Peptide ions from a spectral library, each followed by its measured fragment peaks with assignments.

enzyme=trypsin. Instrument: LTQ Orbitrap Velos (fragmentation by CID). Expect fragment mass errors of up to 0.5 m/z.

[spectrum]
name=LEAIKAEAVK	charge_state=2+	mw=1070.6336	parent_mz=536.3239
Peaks
215.12|8%(a2) 216.03|5% 220.99|4% 243.05|16%(b2) 244.18|2% 280.97|100% 297.07|2% 314.16|17%(b3) 315.16|5% 317.17|7%(y3)
318.21|2% 323.23|3%(y6²⁺) 340.97|4% 361.19|2% 399.14|8%(a4) 400.15|2% 415.26|72%(y8²⁺) 427.23|5%(b4) 428.37|3% 446.17|3%(y4)
468.52|2% 470.92|10%(y9-H2O²⁺) 479.85|22%(y9²⁺) 492.26|2% 496.68|4% 499.22|6%(y5-H2O) 500.44|3% 503.02|94% 503.95|3% 504.78|2%
509.54|4% 513.36|3% 517.29|28%(y5) 518.38|28% 519.09|53% 524.46|5% 526.55|10% 527.37|15%(prec-H2O²⁺) 597.42|10% 598.30|3%
612.40|2% 626.34|3%(b6) 627.32|3%(y6-H2O) 645.36|35%(y6) 646.50|12%(y6 iso1) 647.37|5% 683.37|4% 710.95|10% 711.82|2% 755.35|8%(b7)
756.40|2%(b7 iso1) 757.28|10% 758.42|19%(y7) 759.49|5%(y7 iso1) 826.43|6%(b8) 827.43|3%(b8 iso1) 829.46|36%(y8) 830.46|13%(y8 iso1) 838.41|2% 856.36|11%
857.39|2% 925.50|14%(b9) 926.48|4%(b9 iso1) 958.48|3%(y9)
Confidence: 99%

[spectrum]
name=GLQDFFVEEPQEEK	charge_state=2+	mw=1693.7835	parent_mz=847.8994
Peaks
405.11|5%(y3) 414.17|5%(b4) 516.26|4%(y4-NH3) 533.28|6% 543.27|6%(b5-H2O) 561.25|17%(b5) 562.26|5%(b5 iso1) 578.22|4% 580.28|6% 595.33|4%
613.38|4% 630.32|87%(y5) 631.30|18%(y5 iso1) 642.43|5% 679.35|7% 680.34|6% 690.34|8%(b6-H2O) 708.29|26%(b6) 709.38|8%(b6 iso1) 741.39|10%(y6-H2O)
754.10|12% 759.39|64%(y6) 760.38|17%(y6 iso1) 762.97|23%(y12²⁺) 772.54|4% 789.46|7%(b7-H2O) 790.34|7% 807.36|40%(b7) 808.37|19%(b7 iso1) 829.65|7%
830.47|12% 870.39|10%(y7-H2O) 888.40|100%(y7) 889.41|29%(y7 iso1) 918.38|6%(b8-H2O) 919.39|5% 936.34|29%(b8) 937.43|20%(b8 iso1) 969.34|4% 987.46|85%(y8)
988.50|32%(y8 iso1) 1010.52|10% 1011.50|10% 1047.47|9%(b9-H2O) 1048.50|5% 1064.86|6% 1065.50|35%(b9) 1066.45|20%(b9 iso1) 1081.64|5% 1082.59|7%
1134.50|71%(y9) 1135.52|28%(y9 iso1) 1153.68|4% 1180.46|5% 1181.54|4% 1281.60|12%(y10) 1282.63|6%(y10 iso1) 1290.57|4%(b11) 1396.62|13%(y11) 1397.61|9%(y11 iso1)
1419.59|9%(b12) 1420.69|5%(b12 iso1) 1548.58|8%(b13) 1549.59|5%(b13 iso1)
Confidence: 99%

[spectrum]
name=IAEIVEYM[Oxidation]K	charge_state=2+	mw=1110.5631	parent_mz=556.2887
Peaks
185.05|17%(b2) 243.10|2% 294.03|3%(y2) 296.14|2%(b3-H2O) 314.13|28%(b3) 324.21|3% 343.24|3%(y5²⁺) 399.14|15% 413.21|7% 427.18|25%(b4)
428.29|4%(b4 iso1) 436.17|2% 448.49|3% 453.26|3% 455.29|11%(y7-H2O²⁺) 457.07|31%(y3) 458.25|4%(y3 iso1) 463.38|2% 464.26|9%(y7²⁺) 498.40|7%
499.63|4% 500.47|2% 511.34|2% 515.49|2% 517.30|3% 518.31|2% 523.47|5% 524.39|19% 525.50|3% 526.34|20%(b5)
527.42|3%(b5 iso1) 533.50|4% 534.33|3% 537.39|8% 538.32|15% 539.33|5% 542.32|4% 543.35|3% 544.27|5% 546.56|17%
547.32|22%(prec-H2O²⁺) 568.21|3%(y4-H2O) 586.23|56%(y4) 587.22|7%(y4 iso1) 655.30|13%(b6) 681.36|3% 685.31|100%(y5) 686.32|14%(y5 iso1) 771.37|6% 798.39|48%(y6)
799.40|9%(y6 iso1) 818.41|2%(b7) 897.54|2% 909.41|4%(y7-H2O) 912.49|6% 913.53|2% 927.42|77%(y7) 928.39|15%(y7 iso1) 964.60|3% 965.44|10%(b8)
966.41|3%(b8 iso1) 997.85|2% 998.49|15%(y8) 999.53|3%(y8 iso1)
Confidence: 99%

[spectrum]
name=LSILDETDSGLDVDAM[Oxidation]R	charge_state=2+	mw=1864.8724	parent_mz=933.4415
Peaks
329.19|10% 393.19|18%(y3) 444.17|23% 508.16|62%(y4) 540.34|10% 542.26|13%(b5) 543.25|10% 607.09|35%(y5) 608.35|9% 658.30|10%
671.34|10%(b6) 722.26|85%(y6) 723.34|13%(y6 iso1) 756.42|25% 767.86|18% 772.47|10%(b7) 776.92|23%(y14²⁺) 824.35|11% 833.54|21%(y15²⁺) 835.39|19%(y7)
848.35|14% 849.16|10% 869.46|18% 887.35|31%(b8) 888.34|10%(b8 iso1) 892.39|100%(y8) 893.40|23%(y8 iso1) 900.09|9% 901.55|43% 914.57|20%
915.52|60% 916.42|11% 956.40|11%(b9-H2O) 974.38|15%(b9) 979.32|93%(y9) 980.30|27%(y9 iso1) 984.52|12% 1001.46|10% 1013.41|14%(b10-H2O) 1031.36|10%(b10)
1083.64|10% 1094.42|65%(y10) 1095.42|23%(y10 iso1) 1110.56|9% 1126.51|21%(b11-H2O) 1127.55|11%(b11-H2O iso1) 1144.47|18%(b11) 1145.54|12%(b11 iso1) 1195.38|82%(y11) 1196.45|29%(y11 iso1)
1214.60|17% 1259.50|23%(b12) 1260.60|12%(b12 iso1) 1306.57|13% 1324.47|31%(y12) 1325.56|16%(y12 iso1) 1340.53|19%(b13-H2O) 1358.59|31%(b13) 1359.59|29%(b13 iso1) 1421.46|11%(y13-H2O)
1439.51|64%(y13) 1440.45|23%(y13 iso1) 1473.73|13%(b14) 1552.58|13%(y14)
Confidence: 99%